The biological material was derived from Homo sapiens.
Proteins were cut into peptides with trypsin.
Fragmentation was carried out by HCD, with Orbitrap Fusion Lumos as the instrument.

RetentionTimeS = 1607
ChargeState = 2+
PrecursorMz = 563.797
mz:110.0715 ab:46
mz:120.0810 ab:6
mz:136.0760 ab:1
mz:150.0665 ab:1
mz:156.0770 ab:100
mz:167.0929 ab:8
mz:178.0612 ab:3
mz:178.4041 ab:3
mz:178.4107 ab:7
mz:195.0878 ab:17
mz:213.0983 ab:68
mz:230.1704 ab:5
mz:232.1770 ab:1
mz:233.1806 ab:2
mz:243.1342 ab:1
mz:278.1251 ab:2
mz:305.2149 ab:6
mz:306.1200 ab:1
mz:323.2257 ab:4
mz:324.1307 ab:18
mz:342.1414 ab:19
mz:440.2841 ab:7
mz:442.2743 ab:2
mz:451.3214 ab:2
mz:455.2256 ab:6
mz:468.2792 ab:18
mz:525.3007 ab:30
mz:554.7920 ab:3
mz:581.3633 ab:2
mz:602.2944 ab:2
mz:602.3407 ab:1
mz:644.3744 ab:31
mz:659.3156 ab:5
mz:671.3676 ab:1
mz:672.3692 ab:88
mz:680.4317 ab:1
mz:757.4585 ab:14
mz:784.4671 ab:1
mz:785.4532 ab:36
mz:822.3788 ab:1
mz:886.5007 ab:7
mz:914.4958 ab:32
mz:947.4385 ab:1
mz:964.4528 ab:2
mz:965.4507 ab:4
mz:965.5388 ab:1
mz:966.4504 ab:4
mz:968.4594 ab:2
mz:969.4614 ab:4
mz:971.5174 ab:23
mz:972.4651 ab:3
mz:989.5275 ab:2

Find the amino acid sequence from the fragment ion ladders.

The uncharged mass of the precursor at m/z 563.797 (2+) is 1125.579 Da.

Beginning at water plus a proton (19.018), read the y ions from the C-terminus:
y1 156.0770: +137.0592 = H
y2 213.0983: +57.0213 = G
y3 342.1414: +129.0431 = E
y4 455.2256: +113.0842 = L/I
y5 602.2944: +147.0688 = F
y6 659.3156: +57.0212 = G
From the last y ion to the whole peptide (MH+): 467.27 = Y with the terminal +304.21

For the b series, read from the N-terminus and start from a proton (1.007):
b1 468.2792: +467.2719 = Y with the terminal +304.21
b2 525.3007: +57.0215 = G
b3 672.3692: +147.0685 = F
b4 785.4532: +113.0840 = L/I
b5 914.4958: +129.0426 = E
b6 971.5174: +57.0216 = G
Spacing between the final b ion and MH+ minus water: 137.06 = H

The spectrum matches [+304.2071]-YGFIEGH, whose calculated mass is 1125.578 Da. These steps cannot tell L from I.

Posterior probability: 99%
Ions assigned: 156.0770 (y1+), 672.3692 (b3+), 213.0983 (y2+), 110.0715 (imm H), 785.4532 (b4+), 914.4958 (b5+), 644.3744 (a3+), 525.3007 (b2+), 971.5174 (b6+), 342.1414 (y3+), 324.1307 (y3-H2O+), 468.2792 (b1+), 195.0878 (y2-H2O+), 757.4585 (a4+), 886.5007 (a5+), 440.2841 (a1+), 455.2256 (y4+), 120.0810 (imm F), 305.2149 (intact tag), 659.3156 (y6+), 554.7920 (precursor-H2O++), 602.2944 (y5+), 243.1342 (int. IE), 136.0760 (imm Y)